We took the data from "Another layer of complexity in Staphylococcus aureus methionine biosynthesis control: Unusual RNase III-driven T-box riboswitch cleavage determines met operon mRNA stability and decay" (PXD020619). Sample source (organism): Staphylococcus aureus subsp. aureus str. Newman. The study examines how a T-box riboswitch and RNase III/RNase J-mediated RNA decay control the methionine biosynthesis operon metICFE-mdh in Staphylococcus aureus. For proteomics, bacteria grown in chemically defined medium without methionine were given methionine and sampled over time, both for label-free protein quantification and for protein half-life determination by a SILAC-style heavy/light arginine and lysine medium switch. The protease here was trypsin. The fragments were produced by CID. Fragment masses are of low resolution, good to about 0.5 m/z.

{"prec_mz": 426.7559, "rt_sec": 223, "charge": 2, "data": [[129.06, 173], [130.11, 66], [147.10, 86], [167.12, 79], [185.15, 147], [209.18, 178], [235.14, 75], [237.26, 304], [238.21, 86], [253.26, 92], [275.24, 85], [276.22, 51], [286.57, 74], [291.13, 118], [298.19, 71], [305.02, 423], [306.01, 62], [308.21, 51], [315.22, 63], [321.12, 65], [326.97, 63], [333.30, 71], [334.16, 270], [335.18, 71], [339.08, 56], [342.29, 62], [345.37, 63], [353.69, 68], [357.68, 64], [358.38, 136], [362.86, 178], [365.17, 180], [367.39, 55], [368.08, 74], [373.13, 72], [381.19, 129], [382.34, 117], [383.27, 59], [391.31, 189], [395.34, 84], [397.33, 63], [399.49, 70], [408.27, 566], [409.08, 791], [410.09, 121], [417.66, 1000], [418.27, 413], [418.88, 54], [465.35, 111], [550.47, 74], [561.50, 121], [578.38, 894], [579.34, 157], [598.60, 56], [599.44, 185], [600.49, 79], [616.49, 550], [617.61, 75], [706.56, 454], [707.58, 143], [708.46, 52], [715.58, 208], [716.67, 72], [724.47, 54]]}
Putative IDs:
#1 HVNNIKK, 0.95
Modified residues: none
Elemental formula: C37H65N13O10
Calculated monoisotopic mass: 851.4977 Da
Bond coverage: 5 of 6
Protein match: Formate--tetrahydrofolate ligase (fhs, A6QHR5)
Taxon: Staphylococcus aureus
Order taken from the database: none
Identified fragments: y1 = 147.10 | y2 = 275.24 | y5 = 616.49 | y6 = 715.58 | y6²⁺ = 358.38 | b2 = 237.26 | b4 = 465.35 | b5 = 578.38 | b6 = 706.56 | y5-NH3 = 599.44 | b3-H2O = 333.30 | b3-NH3 = 334.16 | a2 = 209.18 | parent-H2O²⁺ = 417.66 | b5 isotope = 579.34 | y5-NH3 isotope = 600.49 | y5 isotope = 617.61 | b6 isotope = 707.58 | y6 isotope = 716.67